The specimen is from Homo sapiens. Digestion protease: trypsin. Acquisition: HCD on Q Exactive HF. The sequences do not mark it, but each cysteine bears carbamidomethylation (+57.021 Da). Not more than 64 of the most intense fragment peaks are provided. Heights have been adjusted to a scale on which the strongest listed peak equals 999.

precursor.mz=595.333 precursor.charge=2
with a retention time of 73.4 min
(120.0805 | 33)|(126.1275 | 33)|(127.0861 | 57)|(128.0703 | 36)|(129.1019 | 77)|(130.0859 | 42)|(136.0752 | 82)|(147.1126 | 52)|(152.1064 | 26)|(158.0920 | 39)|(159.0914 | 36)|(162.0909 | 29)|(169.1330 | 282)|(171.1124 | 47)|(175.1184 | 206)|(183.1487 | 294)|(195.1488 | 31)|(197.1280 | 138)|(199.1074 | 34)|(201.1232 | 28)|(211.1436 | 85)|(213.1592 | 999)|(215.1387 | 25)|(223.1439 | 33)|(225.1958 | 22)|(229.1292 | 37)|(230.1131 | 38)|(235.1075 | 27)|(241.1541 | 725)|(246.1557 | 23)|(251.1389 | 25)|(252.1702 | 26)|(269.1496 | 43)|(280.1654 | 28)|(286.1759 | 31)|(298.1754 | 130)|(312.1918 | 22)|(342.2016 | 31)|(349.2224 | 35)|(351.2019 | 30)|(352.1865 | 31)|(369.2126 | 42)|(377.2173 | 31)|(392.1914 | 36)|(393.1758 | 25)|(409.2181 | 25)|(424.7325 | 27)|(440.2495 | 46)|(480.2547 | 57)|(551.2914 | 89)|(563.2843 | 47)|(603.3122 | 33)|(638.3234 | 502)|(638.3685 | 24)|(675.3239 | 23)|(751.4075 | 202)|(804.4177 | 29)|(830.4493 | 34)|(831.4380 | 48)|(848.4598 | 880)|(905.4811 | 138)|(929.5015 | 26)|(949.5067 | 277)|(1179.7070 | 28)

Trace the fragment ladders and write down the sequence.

Precursor (2+) at m/z 595.333: neutral mass 1188.651 Da.

For the y series, read from the C-terminus and start from water plus a proton (19.018):
y1 175.1184: +156.1006 = R
y2 246.1557: +71.0373 = A
y3 409.2181: +163.0624 = Y
y4 480.2547: +71.0366 = A
y5 551.2914: +71.0367 = A
y6 638.3234: +87.0320 = S
y7 751.4075: +113.0841 = L/I
y8 848.4598: +97.0523 = P
y9 949.5067: +101.0469 = T
Delta mass, final y ion to intact peptide (MH+): 240.15 = a gap, not read here

b series (read from the N-terminus; start 1.007, a proton):
b1 128.0703: +127.0630 = T with the terminal +26.02
b2 241.1541: +113.0838 = L/I
b3 342.2016: +101.0475 = T

The peptide [Delta:H(2)C(2)]-TLTPISAAYAR is the match, with a theoretical mass of 1188.650 Da. Caveat: nothing in these steps tells L from I.

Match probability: 85%
Fragment annotation:
b1: 128.07
Imm-Y: 136.08
y1-NH3: 158.09
internal-TP-CO: 171.11
y1: 175.12
internal-PI-CO: 183.15
internal-LT-H2O: 197.13
internal-TP: 199.11
internal-IS: 201.12
internal-PI: 211.14
a2: 213.16
internal-LT: 215.14
b2-H2O: 223.14
y2-NH3: 229.13
internal-SAA: 230.11
internal-AY: 235.11
b2: 241.15
y2: 246.16
internal-PIS-H2O: 280.17
internal-PIS: 298.18
internal-LTP: 312.19
b3: 342.20
internal-PISA: 369.21
y3-NH3: 392.19
internal-SAAY: 393.18
y3: 409.22
y8^2+: 424.73
internal-PISAA: 440.25
y4: 480.25
y5: 551.29
internal-PISAAY: 603.31
y6: 638.32
y7: 751.41
y8-H2O: 830.45
y8-NH3: 831.44
y8: 848.46
y9: 949.51